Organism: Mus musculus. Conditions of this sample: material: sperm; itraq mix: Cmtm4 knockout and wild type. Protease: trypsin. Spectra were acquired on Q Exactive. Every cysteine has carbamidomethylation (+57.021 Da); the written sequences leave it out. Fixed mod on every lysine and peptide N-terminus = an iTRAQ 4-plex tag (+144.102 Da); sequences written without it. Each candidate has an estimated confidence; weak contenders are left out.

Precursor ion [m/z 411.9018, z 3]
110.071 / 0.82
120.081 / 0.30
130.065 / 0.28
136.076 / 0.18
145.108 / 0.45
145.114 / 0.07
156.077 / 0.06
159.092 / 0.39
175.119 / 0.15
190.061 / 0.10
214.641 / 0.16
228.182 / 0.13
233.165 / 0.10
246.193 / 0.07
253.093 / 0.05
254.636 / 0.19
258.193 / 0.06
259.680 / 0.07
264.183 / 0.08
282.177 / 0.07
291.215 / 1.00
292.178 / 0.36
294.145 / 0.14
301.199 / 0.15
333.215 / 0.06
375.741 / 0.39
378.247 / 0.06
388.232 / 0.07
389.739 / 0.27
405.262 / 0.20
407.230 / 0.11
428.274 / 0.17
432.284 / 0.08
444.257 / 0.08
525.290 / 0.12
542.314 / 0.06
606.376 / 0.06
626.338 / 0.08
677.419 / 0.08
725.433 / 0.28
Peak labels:
291.22: y1 +K
428.27: y2 +H
214.64: y2++
542.31: y3 +N
292.18: b1 +F
405.26: b2 +I
525.29: y3-NH3
626.34: y4-NH3
264.18: a1
110.07: immonium H
120.08: immonium F
159.09: immonium W
145.11: whole tag
Assignment: FIWTNHK - fairly confident, 95%
PTMs: only the fixed ones | Chemical formula: C54[13C]6H88N14[15N]2O12 | Calculated monoisotopic mass: 1232.6910 Da | Precursor mass error: -6.0 ppm | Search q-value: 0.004 | Source protein: NADH dehydrogenase [ubiquinone] 1 alpha subcomplex subunit 12 (Ndufa12, Q7TMF3) | Position in protein: 108-114 | Measured neutral mass: 1232.684 Da